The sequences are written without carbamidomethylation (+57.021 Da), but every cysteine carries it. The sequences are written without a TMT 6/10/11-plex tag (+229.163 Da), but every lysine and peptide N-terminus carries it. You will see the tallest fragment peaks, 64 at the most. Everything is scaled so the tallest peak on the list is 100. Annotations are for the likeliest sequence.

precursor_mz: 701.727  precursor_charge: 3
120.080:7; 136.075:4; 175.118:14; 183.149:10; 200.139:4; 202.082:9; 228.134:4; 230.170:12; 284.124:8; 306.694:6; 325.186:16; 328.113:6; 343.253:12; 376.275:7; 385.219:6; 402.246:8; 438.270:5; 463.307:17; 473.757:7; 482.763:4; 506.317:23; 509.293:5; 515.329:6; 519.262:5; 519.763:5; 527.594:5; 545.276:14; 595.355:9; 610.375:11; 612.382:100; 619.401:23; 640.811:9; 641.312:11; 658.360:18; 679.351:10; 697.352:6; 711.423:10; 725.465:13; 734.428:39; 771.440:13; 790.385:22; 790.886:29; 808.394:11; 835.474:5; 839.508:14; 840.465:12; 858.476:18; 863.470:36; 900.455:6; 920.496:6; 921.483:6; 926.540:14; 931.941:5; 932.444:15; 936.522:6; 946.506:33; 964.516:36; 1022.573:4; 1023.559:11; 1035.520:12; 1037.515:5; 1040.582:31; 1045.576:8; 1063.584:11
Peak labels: 175.12 = y1 +R | 402.25 = y3 +NL | 515.33 = y4 +I | 612.38 = y5 +P | 306.69 = y5^2 | 725.47 = y6 +I | 839.51 = y7 +N | 926.54 = y8 +S | 1040.58 = y9 +N | 343.25 = b1 +L | 506.32 = b2 +Y | 619.40 = b3 +I | 734.43 = b4 +D | 863.47 = b5 +E | 964.52 = b6 +T | 1063.58 = b7 +V | 385.22 = y3-NH3 | 595.36 = y5-NH3 | 1022.57 = y9-H2O | 1023.56 = y9-NH3 | 946.51 = b6-H2O | 1045.58 = b7-H2O | 835.47 = a5 | 936.52 = a6 | 200.14 = internal NI-CO | 202.08 = internal NS | 228.13 = internal NI | 325.19 = internal NIP | 438.27 = internal NIPI | 136.08 = immonium Y | 230.17 = tag ion
Interpretation: LYIDETVNSNIPINLR, probability 99%
Modified residues: only the fixed ones
Chemical formula: C91[13C]4H156N23[15N]O29
Bonds covered: 14 of 15
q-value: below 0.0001
Source protein: Fibrinogen beta chain (FGB, A0ABI7Z0Z5)
Location: 221-236
Species: Felis catus
Precursor neutral mass: 2102.159 Da

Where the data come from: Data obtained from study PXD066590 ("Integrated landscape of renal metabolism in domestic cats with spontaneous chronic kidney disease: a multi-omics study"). Organism of origin: Felis catus. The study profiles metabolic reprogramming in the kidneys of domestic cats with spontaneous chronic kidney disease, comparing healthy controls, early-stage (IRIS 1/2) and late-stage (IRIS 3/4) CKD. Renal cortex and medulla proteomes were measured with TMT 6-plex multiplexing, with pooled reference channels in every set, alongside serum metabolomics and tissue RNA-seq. The sample: material: kidney cortex. Proteins were cut into peptides with trypsin. Mass spectrometer: Orbitrap Fusion Lumos.